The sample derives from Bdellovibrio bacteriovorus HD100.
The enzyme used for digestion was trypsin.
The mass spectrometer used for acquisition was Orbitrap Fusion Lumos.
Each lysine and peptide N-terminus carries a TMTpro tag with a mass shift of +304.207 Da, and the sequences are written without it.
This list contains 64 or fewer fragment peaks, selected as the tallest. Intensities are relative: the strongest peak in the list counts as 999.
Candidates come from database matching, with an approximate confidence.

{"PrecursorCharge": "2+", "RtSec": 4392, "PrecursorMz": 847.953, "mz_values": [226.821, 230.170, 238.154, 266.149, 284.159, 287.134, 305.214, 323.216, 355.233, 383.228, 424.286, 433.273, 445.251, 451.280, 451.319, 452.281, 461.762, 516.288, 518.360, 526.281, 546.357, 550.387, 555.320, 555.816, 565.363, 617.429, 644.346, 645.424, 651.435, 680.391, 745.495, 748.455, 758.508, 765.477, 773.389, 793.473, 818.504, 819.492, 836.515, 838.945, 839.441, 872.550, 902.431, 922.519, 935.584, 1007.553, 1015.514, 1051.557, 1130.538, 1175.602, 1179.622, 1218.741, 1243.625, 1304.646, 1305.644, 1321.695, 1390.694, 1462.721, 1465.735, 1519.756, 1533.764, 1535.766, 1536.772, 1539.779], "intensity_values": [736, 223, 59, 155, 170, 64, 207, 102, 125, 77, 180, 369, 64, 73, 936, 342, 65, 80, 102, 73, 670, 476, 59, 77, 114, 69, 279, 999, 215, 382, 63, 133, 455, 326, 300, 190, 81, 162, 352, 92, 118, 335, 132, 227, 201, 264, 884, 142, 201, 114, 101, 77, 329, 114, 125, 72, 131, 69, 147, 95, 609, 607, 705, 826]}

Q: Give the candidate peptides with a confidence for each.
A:
1) FLDIEEQAAQAR	high

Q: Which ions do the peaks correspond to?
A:
m/z 1015.514: y9
m/z 680.391: b3
m/z 452.281: b1
m/z 1243.625: y11
m/z 765.477: a4
m/z 773.389: y7
m/z 644.346: y6
m/z 922.519: b5
m/z 305.214: whole tag
m/z 1130.538: y10
m/z 793.473: b4
m/z 424.286: a1
m/z 1051.557: b6
m/z 902.431: y8
m/z 839.441: parent-NH3^2
m/z 565.363: b2
m/z 1179.622: b7
m/z 838.945: parent-H2O^2
m/z 516.288: y5
m/z 1321.695: b9
m/z 445.251: y4